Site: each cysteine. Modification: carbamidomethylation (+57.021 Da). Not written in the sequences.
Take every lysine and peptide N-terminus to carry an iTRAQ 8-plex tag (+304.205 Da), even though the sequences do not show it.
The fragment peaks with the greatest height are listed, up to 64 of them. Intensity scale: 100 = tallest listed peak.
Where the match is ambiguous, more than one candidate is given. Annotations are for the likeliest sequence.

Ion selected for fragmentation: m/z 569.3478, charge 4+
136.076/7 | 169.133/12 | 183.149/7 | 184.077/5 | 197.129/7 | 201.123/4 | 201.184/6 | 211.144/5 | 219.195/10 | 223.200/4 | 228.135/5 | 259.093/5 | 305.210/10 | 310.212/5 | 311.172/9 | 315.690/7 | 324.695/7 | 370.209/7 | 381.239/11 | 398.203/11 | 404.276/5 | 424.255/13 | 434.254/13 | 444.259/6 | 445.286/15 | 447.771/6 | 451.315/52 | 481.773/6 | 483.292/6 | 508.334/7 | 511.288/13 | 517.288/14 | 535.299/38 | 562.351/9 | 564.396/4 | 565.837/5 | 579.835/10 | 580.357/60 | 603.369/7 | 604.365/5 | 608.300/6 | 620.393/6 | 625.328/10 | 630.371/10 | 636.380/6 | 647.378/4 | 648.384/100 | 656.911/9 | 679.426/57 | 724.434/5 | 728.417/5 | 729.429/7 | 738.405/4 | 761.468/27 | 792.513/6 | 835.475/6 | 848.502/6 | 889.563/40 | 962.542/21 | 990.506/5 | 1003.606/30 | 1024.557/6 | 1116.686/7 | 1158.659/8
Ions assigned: 169.133 (int(PV-CO)), 183.149 (int(PL-CO)), 197.129 (int(PV)), 201.123 (int(IS)), 211.144 (int(PL)), 228.135 (int(IN)), 305.210 (whole tag), 310.212 (int(PVI)), 311.172 (int(GGPV)), 424.255 (int(PVIN)), 434.254 (b1), 445.286 (y5²⁺), 451.315 (y1), 517.288 (b2-H2O), 535.299 (b2), 562.351 (y2-H2O), 580.357 (y2), 620.393 (a3), 630.371 (b3-H2O), 648.384 (b3), 656.911 (y9²⁺), 679.426 (y3), 761.468 (b4), 792.513 (y4), 848.502 (b5), 889.563 (y5), 962.542 (b7), 1003.606 (y6), 1116.686 (y7), 1158.659 (b9)
Best hit: ETLISGGPVINPLVEK
Confidence in the match: almost certain
Other contenders: none
Chemical formula: C89[13C]14H176N24[15N]2O30; Theoretical neutral mass: 2273.3456 Da; Error: +7.2 ppm; Share of listed intensity explained: 73%; Bond coverage: 13 of 15; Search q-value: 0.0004; Observed mass: 2273.362 Da; Order not shown by the fragments: P8-V9

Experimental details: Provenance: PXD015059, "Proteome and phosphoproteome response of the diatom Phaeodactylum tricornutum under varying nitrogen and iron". Sampled organism(s): Phaeodactylum tricornutum. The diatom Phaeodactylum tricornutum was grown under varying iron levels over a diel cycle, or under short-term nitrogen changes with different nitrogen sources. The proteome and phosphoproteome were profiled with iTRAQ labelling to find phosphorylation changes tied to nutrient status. The sample: material: cells. The enzyme used for digestion was trypsin. Recorded on LTQ Orbitrap Velos.